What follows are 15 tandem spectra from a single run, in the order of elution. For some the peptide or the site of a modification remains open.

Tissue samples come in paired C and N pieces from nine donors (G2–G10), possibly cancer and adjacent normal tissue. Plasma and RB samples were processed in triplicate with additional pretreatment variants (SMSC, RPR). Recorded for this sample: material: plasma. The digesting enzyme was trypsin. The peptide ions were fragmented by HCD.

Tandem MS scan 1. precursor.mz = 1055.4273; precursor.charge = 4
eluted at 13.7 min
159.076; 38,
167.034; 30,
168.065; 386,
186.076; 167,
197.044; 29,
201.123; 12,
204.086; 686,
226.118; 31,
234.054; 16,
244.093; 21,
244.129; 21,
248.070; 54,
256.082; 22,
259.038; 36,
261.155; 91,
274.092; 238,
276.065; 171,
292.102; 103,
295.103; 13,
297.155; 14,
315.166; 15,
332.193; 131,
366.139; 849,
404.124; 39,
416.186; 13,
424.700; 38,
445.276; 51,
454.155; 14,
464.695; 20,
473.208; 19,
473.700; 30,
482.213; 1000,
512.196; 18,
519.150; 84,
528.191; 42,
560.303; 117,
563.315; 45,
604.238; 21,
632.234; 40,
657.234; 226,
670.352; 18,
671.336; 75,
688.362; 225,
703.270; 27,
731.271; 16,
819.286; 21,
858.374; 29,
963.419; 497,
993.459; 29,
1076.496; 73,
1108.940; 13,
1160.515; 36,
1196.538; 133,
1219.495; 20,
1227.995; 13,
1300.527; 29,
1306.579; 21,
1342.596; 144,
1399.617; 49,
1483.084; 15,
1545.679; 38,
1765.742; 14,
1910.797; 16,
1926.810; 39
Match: not identified

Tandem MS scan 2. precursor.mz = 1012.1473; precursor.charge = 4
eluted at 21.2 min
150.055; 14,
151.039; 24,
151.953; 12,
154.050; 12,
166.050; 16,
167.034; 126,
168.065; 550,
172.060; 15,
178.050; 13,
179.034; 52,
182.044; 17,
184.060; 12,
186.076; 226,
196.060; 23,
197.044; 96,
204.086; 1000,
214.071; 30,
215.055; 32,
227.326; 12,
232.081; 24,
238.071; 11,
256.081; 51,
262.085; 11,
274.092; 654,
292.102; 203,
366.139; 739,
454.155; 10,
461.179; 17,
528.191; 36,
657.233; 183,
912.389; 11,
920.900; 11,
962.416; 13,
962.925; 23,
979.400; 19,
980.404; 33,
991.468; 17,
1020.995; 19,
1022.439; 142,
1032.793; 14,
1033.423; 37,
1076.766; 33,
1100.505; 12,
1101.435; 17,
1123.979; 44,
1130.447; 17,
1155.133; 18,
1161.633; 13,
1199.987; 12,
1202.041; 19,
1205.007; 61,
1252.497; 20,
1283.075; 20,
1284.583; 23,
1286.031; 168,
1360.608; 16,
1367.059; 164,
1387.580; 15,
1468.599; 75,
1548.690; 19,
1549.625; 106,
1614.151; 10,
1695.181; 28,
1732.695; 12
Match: no confident match

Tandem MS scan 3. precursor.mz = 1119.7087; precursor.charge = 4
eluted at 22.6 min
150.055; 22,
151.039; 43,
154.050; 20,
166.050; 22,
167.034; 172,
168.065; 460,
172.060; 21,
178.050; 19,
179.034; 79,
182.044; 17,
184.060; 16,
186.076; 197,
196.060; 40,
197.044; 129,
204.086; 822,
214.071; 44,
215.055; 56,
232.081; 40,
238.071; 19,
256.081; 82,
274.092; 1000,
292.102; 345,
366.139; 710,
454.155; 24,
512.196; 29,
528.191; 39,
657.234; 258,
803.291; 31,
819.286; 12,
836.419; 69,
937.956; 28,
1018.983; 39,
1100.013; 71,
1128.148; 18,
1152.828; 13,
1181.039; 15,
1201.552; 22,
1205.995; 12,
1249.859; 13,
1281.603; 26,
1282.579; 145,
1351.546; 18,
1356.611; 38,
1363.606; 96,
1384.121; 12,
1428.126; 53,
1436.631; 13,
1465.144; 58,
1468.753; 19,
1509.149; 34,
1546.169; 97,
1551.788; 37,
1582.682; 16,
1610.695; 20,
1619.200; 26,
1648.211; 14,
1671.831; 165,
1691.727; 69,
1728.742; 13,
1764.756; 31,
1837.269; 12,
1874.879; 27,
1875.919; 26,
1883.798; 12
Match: unidentified

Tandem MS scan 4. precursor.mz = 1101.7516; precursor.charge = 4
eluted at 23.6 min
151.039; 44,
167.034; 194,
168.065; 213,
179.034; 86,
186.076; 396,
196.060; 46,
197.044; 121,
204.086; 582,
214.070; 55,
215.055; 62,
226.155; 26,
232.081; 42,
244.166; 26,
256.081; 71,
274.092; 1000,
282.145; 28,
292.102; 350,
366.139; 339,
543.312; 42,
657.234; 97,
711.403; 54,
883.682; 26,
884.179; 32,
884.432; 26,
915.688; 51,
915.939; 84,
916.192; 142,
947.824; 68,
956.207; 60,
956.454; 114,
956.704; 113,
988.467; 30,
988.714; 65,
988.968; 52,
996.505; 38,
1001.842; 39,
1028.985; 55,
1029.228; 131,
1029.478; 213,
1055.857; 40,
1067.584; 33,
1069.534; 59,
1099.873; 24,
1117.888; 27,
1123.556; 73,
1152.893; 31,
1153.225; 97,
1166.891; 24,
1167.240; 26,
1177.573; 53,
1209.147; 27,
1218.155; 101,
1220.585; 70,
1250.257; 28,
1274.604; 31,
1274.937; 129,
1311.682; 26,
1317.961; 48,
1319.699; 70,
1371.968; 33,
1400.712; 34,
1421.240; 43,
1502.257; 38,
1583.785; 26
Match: no reliable match

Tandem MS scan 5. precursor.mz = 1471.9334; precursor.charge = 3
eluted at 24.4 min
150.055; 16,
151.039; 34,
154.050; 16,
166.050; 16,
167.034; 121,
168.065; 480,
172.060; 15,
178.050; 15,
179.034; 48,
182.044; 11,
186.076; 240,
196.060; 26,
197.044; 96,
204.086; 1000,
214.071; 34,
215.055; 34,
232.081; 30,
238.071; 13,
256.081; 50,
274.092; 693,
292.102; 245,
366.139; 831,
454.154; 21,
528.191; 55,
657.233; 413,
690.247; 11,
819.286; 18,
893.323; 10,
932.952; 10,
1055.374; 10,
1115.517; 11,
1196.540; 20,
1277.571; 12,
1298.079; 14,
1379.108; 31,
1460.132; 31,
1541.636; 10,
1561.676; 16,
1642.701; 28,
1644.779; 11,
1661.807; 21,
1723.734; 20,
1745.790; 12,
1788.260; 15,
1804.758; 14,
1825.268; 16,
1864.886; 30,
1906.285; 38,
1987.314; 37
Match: no reliable match

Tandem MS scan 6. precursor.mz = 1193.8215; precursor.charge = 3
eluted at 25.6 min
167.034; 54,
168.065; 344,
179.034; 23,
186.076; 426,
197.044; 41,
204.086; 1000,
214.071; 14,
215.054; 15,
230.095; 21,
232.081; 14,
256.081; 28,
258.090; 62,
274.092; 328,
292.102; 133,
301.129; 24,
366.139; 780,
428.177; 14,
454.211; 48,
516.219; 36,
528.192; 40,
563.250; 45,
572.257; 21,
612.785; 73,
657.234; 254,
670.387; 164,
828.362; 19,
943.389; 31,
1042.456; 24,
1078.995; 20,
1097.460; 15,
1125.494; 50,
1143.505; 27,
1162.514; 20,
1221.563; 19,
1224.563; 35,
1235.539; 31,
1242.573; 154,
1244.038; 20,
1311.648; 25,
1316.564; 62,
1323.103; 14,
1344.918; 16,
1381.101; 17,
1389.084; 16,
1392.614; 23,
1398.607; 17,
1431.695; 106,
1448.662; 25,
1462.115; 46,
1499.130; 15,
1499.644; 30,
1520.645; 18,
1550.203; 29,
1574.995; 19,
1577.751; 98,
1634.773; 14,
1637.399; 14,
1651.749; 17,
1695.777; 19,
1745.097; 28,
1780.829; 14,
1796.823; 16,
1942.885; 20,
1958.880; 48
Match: unassigned

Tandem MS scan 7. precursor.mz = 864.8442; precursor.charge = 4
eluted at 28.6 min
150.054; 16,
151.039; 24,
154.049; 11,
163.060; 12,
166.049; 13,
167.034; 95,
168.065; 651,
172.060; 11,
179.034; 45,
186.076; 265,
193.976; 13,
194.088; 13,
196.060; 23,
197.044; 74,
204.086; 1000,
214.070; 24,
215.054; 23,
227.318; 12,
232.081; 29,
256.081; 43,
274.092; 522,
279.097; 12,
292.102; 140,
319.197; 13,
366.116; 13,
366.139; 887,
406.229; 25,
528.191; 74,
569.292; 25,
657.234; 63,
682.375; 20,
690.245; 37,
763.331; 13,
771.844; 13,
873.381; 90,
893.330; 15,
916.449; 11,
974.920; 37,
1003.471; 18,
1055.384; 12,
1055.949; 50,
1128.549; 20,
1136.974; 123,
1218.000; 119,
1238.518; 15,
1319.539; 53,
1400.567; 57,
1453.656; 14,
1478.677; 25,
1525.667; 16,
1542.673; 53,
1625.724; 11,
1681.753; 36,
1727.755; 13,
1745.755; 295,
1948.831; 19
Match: YDFN(+1913.68)SSM(+15.99)LYSTAK [0.90]
Marked peaks:
m/z 168.065: HexNAc-2H2O
m/z 186.076: HexNAc-H2O
m/z 204.086: HexNAc
m/z 274.092: NeuAc-H2O
m/z 279.097: b2
m/z 292.102: NeuAc
m/z 319.197: y3
m/z 366.139: HexHexNAc
m/z 406.229: y4
m/z 528.191: Hex2HexNAc
m/z 569.292: y5
m/z 657.234: HexHexNAcNeuAc
m/z 682.375: y6
m/z 771.844: Y0^2
m/z 873.381: Y1^2
m/z 916.449: y8
m/z 974.920: Y2^2
m/z 1003.471: y9
m/z 1055.949: Y3^2
m/z 1136.974: Y4^2
m/z 1218.000: Y5^2
m/z 1542.673: Y0
m/z 1745.755: Y1
m/z 1948.831: Y2

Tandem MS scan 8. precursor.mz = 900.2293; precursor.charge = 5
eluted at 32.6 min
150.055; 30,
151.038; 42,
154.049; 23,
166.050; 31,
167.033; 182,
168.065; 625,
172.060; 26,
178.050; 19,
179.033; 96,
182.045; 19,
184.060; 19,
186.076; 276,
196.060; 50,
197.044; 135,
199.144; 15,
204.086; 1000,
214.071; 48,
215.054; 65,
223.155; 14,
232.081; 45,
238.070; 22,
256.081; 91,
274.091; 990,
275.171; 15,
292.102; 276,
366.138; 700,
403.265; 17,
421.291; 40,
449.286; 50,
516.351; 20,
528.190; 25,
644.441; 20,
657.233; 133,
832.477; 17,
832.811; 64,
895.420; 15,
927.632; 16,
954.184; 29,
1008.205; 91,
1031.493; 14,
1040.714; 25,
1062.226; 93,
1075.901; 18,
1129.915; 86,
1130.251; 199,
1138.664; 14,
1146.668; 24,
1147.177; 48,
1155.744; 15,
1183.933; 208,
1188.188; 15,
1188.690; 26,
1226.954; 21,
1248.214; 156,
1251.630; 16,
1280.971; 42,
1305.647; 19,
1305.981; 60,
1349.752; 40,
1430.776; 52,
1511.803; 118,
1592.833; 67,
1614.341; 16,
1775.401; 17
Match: VVLHPN(+2204.77)YSQVDIGLIKLKQK [0.90]
Marked peaks:
m/z 168.065: HexNAc-2H2O
m/z 186.076: HexNAc-H2O
m/z 199.144: b2
m/z 204.086: HexNAc
m/z 274.091: NeuAc-H2O
m/z 275.171: y2
m/z 292.102: NeuAc
m/z 366.138: HexHexNAc
m/z 403.265: y3
m/z 421.291: a4
m/z 449.286: b4
m/z 516.351: y4
m/z 528.190: Hex2HexNAc
m/z 644.441: y5
m/z 657.233: HexHexNAcNeuAc
m/z 832.477: Y1^3
m/z 927.632: y8
m/z 954.184: Y3^3
m/z 1008.205: Y4^3
m/z 1040.714: y9
m/z 1062.226: Y5^3
m/z 1146.668: Y0^2
m/z 1147.177: Y0^2 M+1
m/z 1155.744: y10
m/z 1248.214: Y1^2
m/z 1349.752: Y2^2
m/z 1430.776: Y3^2
m/z 1511.803: Y4^2
m/z 1592.833: Y5^2

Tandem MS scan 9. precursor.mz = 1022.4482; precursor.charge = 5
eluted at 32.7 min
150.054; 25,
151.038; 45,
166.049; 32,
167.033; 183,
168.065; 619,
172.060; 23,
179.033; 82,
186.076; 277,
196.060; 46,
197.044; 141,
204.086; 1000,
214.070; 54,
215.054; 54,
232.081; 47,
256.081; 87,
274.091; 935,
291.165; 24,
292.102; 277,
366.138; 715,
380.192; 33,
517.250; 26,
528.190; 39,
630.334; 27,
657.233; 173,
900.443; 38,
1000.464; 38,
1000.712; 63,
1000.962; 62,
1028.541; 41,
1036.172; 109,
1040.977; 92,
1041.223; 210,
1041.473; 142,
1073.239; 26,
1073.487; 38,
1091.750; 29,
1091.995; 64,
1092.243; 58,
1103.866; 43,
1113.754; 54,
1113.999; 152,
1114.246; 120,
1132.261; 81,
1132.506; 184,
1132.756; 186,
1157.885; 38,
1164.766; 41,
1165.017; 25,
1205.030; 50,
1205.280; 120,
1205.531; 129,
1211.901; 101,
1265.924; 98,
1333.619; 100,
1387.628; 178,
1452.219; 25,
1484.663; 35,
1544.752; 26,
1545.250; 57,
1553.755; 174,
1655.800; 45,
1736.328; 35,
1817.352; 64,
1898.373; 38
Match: ELHHLQEQN(+2204.77)VSNAFLDKGEFYIGSK [0.90]
Marked peaks:
m/z 168.065: HexNAc-2H2O
m/z 186.076: HexNAc-H2O
m/z 204.086: HexNAc
m/z 274.091: NeuAc-H2O
m/z 291.165: y3
m/z 292.102: NeuAc
m/z 366.138: HexHexNAc
m/z 380.192: b3
m/z 517.250: b4
m/z 528.190: Hex2HexNAc
m/z 630.334: b5
m/z 657.233: HexHexNAcNeuAc
m/z 900.443: y8
m/z 1028.541: y9
m/z 1036.172: Y1^3
m/z 1103.866: Y2^3
m/z 1157.885: Y3^3
m/z 1211.901: Y4^3
m/z 1265.924: Y5^3
m/z 1452.219: Y0^2
m/z 1553.755: Y1^2
m/z 1736.328: Y3^2
m/z 1817.352: Y4^2
m/z 1898.373: Y5^2

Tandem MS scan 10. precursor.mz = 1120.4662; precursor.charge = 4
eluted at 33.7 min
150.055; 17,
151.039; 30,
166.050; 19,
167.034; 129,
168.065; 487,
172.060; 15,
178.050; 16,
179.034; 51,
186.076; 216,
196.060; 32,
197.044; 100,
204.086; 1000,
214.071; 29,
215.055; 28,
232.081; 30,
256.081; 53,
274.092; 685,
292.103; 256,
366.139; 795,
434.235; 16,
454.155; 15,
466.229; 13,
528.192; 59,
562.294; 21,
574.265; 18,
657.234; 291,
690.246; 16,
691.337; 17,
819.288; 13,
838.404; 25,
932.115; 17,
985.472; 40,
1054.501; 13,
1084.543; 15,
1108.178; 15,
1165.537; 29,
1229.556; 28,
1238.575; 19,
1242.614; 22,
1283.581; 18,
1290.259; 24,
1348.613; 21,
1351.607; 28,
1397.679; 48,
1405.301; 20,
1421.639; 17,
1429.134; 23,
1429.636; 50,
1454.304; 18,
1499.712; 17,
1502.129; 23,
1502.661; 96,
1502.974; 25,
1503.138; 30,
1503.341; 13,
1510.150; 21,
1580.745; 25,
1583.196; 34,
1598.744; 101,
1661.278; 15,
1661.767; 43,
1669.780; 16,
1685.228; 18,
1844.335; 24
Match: EN(+2350.83)LTAPGSDSAVFFEQGTTR selected as M+1 [0.90]
Marked peaks:
m/z 168.065: HexNAc-2H2O
m/z 186.076: HexNAc-H2O
m/z 204.086: HexNAc
m/z 274.092: NeuAc-H2O
m/z 292.103: NeuAc
m/z 366.139: HexHexNAc
m/z 434.235: y4
m/z 528.192: Hex2HexNAc
m/z 562.294: y5
m/z 657.234: HexHexNAcNeuAc
m/z 691.337: y6
m/z 838.404: y7
m/z 985.472: y8
m/z 1084.543: y9
m/z 1165.537: Y1^2
m/z 1238.575: Y1+Fuc^2
m/z 1242.614: y11
m/z 1429.134: Y4^2
m/z 1429.636: Y4^2 M+1
m/z 1510.150: Y5^2
m/z 1580.745: y15-H2O
m/z 1598.744: y15
m/z 1669.780: y16

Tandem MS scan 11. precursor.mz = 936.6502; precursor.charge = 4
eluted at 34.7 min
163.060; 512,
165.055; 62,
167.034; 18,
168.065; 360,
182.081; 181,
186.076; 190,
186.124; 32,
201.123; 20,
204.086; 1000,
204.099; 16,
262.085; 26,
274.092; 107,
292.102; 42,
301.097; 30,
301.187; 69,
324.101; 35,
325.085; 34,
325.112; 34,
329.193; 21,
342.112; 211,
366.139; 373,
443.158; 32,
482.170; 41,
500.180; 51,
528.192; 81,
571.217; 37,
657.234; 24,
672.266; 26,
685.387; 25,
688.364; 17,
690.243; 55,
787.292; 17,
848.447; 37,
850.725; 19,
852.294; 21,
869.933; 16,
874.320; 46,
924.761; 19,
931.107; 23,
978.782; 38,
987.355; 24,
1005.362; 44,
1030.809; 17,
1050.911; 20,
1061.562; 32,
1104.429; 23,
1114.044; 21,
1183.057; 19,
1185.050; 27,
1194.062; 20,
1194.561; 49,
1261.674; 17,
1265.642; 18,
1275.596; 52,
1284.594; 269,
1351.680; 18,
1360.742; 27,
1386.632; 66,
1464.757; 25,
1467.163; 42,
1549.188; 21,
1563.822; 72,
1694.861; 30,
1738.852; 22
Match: STGKPTLYNVSLVMSDTAGTC(+57.02)Y plus an N-glycan near 1378 Da; its composition is open [0.90]
Marked peaks:
m/z 168.065: HexNAc-2H2O
m/z 182.081: y1
m/z 186.076: HexNAc-H2O
m/z 186.124: internal GK
m/z 201.123: internal SL
m/z 204.086: HexNAc
m/z 262.085: internal TC(+57.02)
m/z 324.101: y2-H2O
m/z 342.112: y2
m/z 366.139: HexHexNAc
m/z 443.158: y3
m/z 482.170: y4-H2O
m/z 500.180: y4
m/z 528.192: Hex2HexNAc
m/z 571.217: y5
m/z 672.266: y6
m/z 685.387: b7
m/z 688.364: internal PTLYNV
m/z 787.292: y7
m/z 848.447: b8
m/z 874.320: y8
m/z 987.355: y9-H2O
m/z 1005.362: y9
m/z 1061.562: b10
m/z 1104.429: y10
m/z 1183.057: Y0^2
m/z 1261.674: b12
m/z 1284.594: Y1^2
m/z 1360.742: b13
m/z 1467.163: Y3^2

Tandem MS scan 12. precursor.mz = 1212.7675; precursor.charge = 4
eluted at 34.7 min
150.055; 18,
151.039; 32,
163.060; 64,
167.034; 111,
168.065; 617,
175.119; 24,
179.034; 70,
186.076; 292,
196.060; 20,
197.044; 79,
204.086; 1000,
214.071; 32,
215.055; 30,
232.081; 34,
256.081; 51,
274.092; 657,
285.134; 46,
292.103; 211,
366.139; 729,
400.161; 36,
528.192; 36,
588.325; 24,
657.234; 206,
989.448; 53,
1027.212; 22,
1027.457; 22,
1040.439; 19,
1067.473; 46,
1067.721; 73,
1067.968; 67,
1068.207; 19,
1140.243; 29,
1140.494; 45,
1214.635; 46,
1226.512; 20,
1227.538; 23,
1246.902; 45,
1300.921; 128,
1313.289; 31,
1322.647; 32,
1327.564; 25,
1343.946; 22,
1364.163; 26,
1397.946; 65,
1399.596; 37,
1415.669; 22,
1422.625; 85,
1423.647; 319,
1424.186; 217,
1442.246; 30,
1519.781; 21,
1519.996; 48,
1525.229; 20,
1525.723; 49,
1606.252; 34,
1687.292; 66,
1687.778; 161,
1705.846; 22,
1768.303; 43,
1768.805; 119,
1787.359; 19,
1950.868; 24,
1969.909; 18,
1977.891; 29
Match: FHDVSESTHWTPFLN(+2204.77)ASVHYIR [0.90]
Marked peaks:
m/z 168.065: HexNAc-2H2O
m/z 175.119: y1
m/z 186.076: HexNAc-H2O
m/z 204.086: HexNAc
m/z 274.092: NeuAc-H2O
m/z 285.134: b2
m/z 292.103: NeuAc
m/z 366.139: HexHexNAc
m/z 400.161: b3
m/z 528.192: Hex2HexNAc
m/z 588.325: y4
m/z 657.234: HexHexNAcNeuAc
m/z 1040.439: b9
m/z 1226.512: b10
m/z 1327.564: b11
m/z 1525.229: Y2^2
m/z 1525.723: Y2^2 M+1
m/z 1606.252: Y3^2
m/z 1768.303: Y5^2
m/z 1768.805: Y5^2 M+1

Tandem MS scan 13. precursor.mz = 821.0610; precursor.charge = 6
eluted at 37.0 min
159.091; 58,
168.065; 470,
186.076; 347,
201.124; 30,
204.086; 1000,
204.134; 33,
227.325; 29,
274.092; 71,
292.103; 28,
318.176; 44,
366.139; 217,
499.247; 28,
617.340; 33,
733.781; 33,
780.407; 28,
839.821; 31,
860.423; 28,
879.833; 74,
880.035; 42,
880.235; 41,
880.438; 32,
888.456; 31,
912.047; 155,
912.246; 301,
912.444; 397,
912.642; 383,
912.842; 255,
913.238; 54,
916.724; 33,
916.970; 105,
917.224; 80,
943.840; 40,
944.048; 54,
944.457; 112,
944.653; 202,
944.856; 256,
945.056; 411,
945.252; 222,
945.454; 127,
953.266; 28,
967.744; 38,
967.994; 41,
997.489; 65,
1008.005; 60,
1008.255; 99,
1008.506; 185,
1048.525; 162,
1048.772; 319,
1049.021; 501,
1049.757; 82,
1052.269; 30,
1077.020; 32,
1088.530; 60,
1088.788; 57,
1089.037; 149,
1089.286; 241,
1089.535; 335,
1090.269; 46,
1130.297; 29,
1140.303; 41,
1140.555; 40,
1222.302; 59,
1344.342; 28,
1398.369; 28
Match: unknown

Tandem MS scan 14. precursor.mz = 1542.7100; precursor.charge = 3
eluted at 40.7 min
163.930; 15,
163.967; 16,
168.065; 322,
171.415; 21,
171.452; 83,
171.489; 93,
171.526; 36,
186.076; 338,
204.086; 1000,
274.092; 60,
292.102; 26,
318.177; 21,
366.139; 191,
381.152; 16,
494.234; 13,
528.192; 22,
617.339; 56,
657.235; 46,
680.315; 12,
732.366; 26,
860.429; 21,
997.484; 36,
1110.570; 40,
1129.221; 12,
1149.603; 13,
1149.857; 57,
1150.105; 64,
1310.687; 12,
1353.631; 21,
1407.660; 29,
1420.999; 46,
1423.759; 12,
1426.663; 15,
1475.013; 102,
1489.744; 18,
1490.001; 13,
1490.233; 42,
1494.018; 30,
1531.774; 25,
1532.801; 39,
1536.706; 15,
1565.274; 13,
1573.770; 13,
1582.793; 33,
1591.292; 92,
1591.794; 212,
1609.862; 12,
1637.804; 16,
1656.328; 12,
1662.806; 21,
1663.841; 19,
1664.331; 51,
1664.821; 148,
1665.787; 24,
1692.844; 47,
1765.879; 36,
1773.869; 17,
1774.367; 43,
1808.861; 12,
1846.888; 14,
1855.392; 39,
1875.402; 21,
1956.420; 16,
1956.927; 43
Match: EEQFNSTYRVVSVLTVLHQDWLNGK plus an N-glycan near 1664 Da; its composition is open [0.90]
Marked peaks:
m/z 168.065: HexNAc-2H2O
m/z 186.076: HexNAc-H2O
m/z 204.086: HexNAc
m/z 318.177: y3
m/z 366.139: HexHexNAc
m/z 381.152: internal HQD
m/z 494.234: internal LHQD
m/z 528.192: Hex2HexNAc
m/z 617.339: y5
m/z 732.366: y6
m/z 860.429: y7
m/z 997.484: y8
m/z 1110.570: y9
m/z 1149.603: y20-NH3^2
m/z 1310.687: y11
m/z 1353.631: b11
m/z 1423.759: y12
m/z 1609.862: y14
m/z 1765.879: Y3^2
m/z 1846.888: Y4^2

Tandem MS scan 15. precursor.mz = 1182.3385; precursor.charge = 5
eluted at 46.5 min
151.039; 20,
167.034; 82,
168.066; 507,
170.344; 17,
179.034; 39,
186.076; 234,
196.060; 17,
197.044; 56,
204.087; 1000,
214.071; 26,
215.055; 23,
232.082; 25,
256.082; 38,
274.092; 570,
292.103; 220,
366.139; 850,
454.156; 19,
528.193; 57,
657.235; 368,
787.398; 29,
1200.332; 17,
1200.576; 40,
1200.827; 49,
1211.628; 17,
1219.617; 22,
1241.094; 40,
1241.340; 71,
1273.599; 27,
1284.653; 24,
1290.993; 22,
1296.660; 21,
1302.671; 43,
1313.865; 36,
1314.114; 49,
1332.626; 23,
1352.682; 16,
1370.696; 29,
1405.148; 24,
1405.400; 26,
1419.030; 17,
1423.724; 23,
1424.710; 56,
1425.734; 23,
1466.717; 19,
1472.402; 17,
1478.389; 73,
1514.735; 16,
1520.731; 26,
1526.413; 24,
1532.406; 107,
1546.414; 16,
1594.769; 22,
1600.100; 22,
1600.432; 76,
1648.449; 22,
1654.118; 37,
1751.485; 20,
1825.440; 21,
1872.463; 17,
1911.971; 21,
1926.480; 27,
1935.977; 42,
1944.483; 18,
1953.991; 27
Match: no reliable match